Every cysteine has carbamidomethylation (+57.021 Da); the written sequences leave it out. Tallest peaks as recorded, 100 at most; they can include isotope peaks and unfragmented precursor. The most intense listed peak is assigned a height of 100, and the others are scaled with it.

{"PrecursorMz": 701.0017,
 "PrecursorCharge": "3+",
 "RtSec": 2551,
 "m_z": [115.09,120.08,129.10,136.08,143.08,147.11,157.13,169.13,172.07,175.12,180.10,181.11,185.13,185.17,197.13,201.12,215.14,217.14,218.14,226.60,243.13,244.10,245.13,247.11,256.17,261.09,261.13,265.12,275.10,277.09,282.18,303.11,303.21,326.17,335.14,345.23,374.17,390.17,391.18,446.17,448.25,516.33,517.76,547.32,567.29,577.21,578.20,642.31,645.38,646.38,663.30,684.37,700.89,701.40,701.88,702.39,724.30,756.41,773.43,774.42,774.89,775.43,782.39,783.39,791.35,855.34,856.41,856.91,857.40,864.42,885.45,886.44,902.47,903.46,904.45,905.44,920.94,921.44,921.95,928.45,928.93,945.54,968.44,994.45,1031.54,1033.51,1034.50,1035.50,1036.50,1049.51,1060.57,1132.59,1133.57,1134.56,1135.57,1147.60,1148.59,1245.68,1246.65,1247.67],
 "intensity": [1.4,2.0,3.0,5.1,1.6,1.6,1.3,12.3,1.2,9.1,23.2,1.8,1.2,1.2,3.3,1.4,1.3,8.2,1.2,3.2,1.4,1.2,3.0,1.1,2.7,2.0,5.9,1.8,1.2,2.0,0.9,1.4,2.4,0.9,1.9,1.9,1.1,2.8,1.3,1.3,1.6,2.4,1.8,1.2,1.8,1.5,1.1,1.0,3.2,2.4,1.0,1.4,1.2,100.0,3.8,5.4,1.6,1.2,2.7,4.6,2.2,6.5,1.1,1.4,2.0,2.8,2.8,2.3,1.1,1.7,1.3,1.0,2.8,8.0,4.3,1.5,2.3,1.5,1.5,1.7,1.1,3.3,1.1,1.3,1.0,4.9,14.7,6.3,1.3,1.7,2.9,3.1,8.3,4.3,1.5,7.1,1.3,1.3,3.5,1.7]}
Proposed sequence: LM(+15.99)EYGNMLVMEQ(+0.98)ENVKR (high)
Mass error: +6.8 ppm
Bond coverage: 14 of 16
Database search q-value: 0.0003
Neutral mass: 2099.983 Da
Peak assignments: 136.08 Imm-Y, 175.12 y1, 197.13 b2-CH4SO, 261.13 b2, 303.11 internal GNM, 303.21 y2, 326.17 b3-CH4SO, 335.14 internal YGN, 390.17 b3, 391.18 b3 isotope, 516.33 y4, 517.76 y8²⁺, 567.29 y9²⁺, 645.38 y5, 646.38 y5 isotope, 724.30 b6, 756.41 y6-H2O, 774.42 y6, 774.89 y13²⁺, 791.35 b7-CH4SO, 855.34 b7, 856.41 y14²⁺, 856.91 y14²⁺ isotope, 885.45 y7-H2O, 886.44 y7-NH3, 903.46 y7, 920.94 y15²⁺, 921.44 y15²⁺ isotope, 921.95 y15²⁺ 2nd isotope, 968.44 b8, 994.45 y16²⁺, 1034.50 y8, 1035.50 y8 isotope, 1036.50 y8 2nd isotope, 1133.57 y9, 1246.65 y10

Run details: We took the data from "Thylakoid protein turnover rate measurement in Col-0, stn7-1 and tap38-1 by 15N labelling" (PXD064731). The origin of the sample is Arabidopsis thaliana. Recorded for this sample: strain: Col-0; genotype: wild type; treatment: 15N metabolic labelling. The proteins underwent trypsin digestion. Acquisition details: instrument Orbitrap Exploris 240, fragmentation HCD.